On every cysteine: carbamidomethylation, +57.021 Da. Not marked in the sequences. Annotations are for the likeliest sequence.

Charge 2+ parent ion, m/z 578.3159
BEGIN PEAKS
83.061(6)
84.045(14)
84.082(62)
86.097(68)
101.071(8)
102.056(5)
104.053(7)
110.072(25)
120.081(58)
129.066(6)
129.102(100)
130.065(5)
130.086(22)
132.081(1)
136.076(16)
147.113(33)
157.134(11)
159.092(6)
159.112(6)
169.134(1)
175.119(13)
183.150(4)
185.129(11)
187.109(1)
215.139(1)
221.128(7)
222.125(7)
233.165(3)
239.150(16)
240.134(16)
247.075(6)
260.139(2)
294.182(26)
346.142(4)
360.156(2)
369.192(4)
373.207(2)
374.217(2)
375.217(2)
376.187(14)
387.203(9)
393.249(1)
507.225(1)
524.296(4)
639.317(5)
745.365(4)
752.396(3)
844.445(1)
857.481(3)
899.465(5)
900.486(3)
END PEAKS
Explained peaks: 147.113 y1 +K | 294.182 y2 +F | 393.249 y3 +V | 524.296 y4 +M | 639.317 y5 +D | 752.396 y6 +I | 899.465 y7 +F | 129.102 y1-18 | 130.086 y1-17 | 239.150 b2-18 | 240.134 b2-17 | 387.203 b3-17 | 745.365 b6-18 | 844.445 b7-18 | 101.071 a1 | 247.075 int(DM) | 346.142 int(DMV) | 360.156 int(IDM) | 376.187 int(FID) | 507.225 int(FIDM) | 84.045 Imm-Q-17 | 84.082 Imm-K-17 | 86.097 Imm-L/I | 104.053 Imm-M | 120.081 Imm-F
Call: QKFIDMVFK (confident)
Mass error: +1.2 ppm
Matched intensity: 77%
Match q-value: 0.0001
Residues the ladder does not order: Q1-K2

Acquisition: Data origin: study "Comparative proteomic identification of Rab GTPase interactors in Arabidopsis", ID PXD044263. The biological material was derived from Arabidopsis thaliana. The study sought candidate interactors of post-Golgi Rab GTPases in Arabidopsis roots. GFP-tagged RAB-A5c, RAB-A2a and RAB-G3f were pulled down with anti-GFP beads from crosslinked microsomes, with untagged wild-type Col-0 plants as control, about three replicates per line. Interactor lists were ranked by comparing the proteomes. The sample: strain: Col-0; material: roots; treatment: naphthyl acetic acid; dose: 5 µM; time: 3 days after treatment (17 days growth); medium: 0.3x Murashige and Skoog, 1% sucrose, liquid; extract: anti-GFP co-immunoprecipitation of crosslinked microsomes. Protein digestion was performed with trypsin. Measured on Q Exactive.